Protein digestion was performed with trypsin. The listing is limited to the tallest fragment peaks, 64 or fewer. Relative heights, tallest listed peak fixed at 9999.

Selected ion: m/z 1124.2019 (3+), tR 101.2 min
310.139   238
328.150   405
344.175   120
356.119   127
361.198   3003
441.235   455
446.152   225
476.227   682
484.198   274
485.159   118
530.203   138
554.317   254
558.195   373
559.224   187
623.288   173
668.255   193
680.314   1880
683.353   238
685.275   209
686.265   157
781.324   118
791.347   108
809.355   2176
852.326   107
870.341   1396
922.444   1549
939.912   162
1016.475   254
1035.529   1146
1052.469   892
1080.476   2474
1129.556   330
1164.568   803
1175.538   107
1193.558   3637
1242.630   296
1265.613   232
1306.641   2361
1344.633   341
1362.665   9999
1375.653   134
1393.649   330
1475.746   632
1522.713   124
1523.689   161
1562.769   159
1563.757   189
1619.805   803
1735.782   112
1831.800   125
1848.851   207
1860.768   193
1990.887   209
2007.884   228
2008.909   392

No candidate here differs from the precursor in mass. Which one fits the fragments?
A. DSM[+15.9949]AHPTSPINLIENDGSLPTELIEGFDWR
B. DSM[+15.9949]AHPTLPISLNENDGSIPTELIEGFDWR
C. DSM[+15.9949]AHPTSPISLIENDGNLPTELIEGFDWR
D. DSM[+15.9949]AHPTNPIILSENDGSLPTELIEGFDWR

D, sequence DSM[+15.9949]AHPTNPIILSENDGSLPTELIEGFDWR. Match counts for b and y ions: 17 for A, 17 for B, 13 for C and 22 for D.

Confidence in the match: high
Peak annotations: 310.139 [internal PTE-H2O] | 328.150 [internal PTE] | 344.175 [y(2)-NH3] | 361.198 [y(2)] | 441.235 [internal LPTE] | 446.152 [internal SEND] | 476.227 [y(3)] | 484.198 [b(9)^2] | 530.203 [a(5)] | 554.317 [internal PTELI] | 558.195 [b(5)] | 623.288 [y(4)] | 680.314 [y(5)] | 791.347 [y(6)-H2O] | 809.355 [y(6)] | 852.326 [b(8)-H2O] | 870.341 [b(8)] | 922.444 [y(7)] | 939.912 [b(18)-NH3^2] | 1016.475 [b(10)-CH4SO] | 1035.529 [y(8)] | 1080.476 [b(10)] | 1129.556 [b(11)-CH4SO] | 1164.568 [y(9)] | 1175.538 [b(11)-H2O] | 1193.558 [b(11)] | 1242.630 [y(22)-NH3^2] | 1265.613 [y(10)] | 1306.641 [b(12)] | 1362.665 [y(11)] | 1375.653 [b(13)-H2O] | 1475.746 [y(12)] | 1522.713 [b(14)] | 1562.769 [y(13)] | 1619.805 [y(14)] | 1848.851 [y(16)] | 1990.887 [b(19)-H2O] | 2008.909 [b(19)]